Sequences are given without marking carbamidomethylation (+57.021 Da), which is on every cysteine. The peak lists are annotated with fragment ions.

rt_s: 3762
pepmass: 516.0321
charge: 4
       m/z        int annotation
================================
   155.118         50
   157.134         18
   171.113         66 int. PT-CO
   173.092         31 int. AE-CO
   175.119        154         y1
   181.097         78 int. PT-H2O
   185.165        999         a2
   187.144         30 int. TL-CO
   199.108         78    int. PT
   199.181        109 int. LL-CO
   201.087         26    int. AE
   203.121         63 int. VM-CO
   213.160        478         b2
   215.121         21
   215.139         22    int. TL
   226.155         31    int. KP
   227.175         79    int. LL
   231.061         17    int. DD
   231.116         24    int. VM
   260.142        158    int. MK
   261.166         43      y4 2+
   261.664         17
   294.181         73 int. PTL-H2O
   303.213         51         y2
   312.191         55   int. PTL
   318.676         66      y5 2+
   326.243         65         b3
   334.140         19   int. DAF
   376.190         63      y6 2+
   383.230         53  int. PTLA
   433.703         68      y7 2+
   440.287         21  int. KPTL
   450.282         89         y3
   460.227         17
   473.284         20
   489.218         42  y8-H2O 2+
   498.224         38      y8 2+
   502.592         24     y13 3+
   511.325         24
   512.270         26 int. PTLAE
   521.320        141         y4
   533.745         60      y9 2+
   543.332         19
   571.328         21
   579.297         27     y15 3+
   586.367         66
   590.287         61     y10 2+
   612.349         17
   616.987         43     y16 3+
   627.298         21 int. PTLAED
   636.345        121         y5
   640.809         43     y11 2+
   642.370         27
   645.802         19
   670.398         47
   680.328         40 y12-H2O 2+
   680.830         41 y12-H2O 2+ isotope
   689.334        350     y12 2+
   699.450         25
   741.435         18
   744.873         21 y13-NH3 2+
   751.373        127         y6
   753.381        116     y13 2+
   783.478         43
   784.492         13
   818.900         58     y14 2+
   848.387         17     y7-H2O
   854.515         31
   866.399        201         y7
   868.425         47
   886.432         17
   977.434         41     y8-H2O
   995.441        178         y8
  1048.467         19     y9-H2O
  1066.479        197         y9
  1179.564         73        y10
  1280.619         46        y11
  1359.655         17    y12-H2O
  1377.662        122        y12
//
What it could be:
- VLLVMKPTLAEDDDAFKR (confidence 99%)
Calculated monoisotopic mass: 2060.0976 Da
Mass error: +0.8 ppm
Protein match: Haloacid dehalogenase-like hydrolase (MXAN_2665, Q1D8Y9)
Protein positions: 168-185
Organism: Myxococcus xanthus
Measured neutral mass: 2060.099 Da

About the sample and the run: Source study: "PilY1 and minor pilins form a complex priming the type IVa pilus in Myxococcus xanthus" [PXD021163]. Origin (species): Myxococcus xanthus DK 1622. Recorded for this sample: strain: DK1622 derivative. Cleavage enzyme: trypsin. The spectra were recorded on Q Exactive.